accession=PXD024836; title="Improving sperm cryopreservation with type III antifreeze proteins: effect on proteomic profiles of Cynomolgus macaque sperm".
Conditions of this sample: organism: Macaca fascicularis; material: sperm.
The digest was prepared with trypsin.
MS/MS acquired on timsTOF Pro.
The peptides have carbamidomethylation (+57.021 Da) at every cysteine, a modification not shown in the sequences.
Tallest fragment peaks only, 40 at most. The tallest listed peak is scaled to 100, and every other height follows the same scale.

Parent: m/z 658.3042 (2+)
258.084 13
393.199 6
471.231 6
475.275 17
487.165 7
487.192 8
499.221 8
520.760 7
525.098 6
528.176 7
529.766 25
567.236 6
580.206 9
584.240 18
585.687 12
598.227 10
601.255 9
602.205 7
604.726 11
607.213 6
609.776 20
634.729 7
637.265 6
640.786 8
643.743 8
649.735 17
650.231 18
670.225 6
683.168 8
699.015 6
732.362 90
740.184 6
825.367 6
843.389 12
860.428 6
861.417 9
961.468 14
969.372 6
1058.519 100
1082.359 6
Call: PCPTQPCQLSK [very strong, 99%]
Monoisotopic mass: 1314.6060 Da
Precursor neutral mass: 1314.594 Da
Cleavage: one end was not made by the enzyme
Stretches of unproven order: P6-Q8, L9-K11
Peak identities: {"y6": 732.362, "y7": 860.428, "y8": 961.468, "y9": 1058.519, "y9^2": 529.766, "y10^2": 609.776, "b2": 258.084, "b5": 584.240, "b8": 969.372, "y7-NH3": 843.389, "y9-H2O^2": 520.760, "int CPTQ": 487.192}